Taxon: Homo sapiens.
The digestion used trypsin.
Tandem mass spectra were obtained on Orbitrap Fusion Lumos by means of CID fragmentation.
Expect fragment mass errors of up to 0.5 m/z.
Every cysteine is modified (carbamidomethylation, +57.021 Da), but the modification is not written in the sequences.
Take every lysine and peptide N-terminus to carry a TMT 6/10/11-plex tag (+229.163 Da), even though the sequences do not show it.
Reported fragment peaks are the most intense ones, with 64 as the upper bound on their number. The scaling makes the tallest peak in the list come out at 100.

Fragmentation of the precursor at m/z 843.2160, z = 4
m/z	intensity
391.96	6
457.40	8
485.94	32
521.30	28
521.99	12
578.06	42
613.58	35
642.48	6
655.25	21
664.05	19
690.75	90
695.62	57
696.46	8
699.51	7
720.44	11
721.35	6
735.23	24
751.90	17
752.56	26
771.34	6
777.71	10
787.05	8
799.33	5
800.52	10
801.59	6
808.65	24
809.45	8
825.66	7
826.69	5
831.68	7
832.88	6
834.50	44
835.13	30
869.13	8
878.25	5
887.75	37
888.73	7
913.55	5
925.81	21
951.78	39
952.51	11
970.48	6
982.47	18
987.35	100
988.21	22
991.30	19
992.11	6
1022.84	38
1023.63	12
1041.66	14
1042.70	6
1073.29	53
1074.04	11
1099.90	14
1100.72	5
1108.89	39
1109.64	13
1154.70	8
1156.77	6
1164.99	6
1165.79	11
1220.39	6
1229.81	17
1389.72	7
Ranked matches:
1. ELAVSALGAIATAAQASLLPYFPAIM[Oxidation]EHLR (0.99)
Modifications: oxidation on M26
Formula: C151[13C]4H250N37[15N]O43S
Monoisotopic mass: 3368.8369 Da
Matched intensity: 66%
Backbone bonds with an ion: 16 of 29
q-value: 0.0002
Protein: Importin-4 (IPO4, Q8TEX9)
Residues: 498-527
Species: Homo sapiens
Neutral mass: 3368.835 Da
Order not fixed by the main ion series: E1-V4, S5-A6, P20-F22, P23-R30
What each peak is:
m/z 987.35: y17^2
m/z 695.62: y11^2
m/z 1073.29: y19^2
m/z 834.50: b16^2
m/z 578.06: b10^2
m/z 951.78: y16^2
m/z 1108.89: y20^2
m/z 1022.84: y18^2
m/z 887.75: y15^2
m/z 613.58: b11^2
m/z 485.94: b8^2
m/z 521.30: b9^2
m/z 735.23: b14^2
m/z 808.65: y13^2
m/z 925.81: b18-H2O^2
m/z 664.05: b12^2
m/z 991.30: b19^2
m/z 982.47: y8
m/z 751.90: y12^2
m/z 1041.66: b9
m/z 952.51: b8-H2O
m/z 800.52: b6
m/z 457.40: b7^2
m/z 869.13: b17-H2O^2
m/z 1154.70: b10
m/z 825.66: b16-H2O^2
m/z 1389.72: y11
m/z 642.48: b4
m/z 970.48: b8
m/z 1164.99: y21^2
m/z 1042.70: b9+i
m/z 801.59: b6+i
m/z 913.55: b7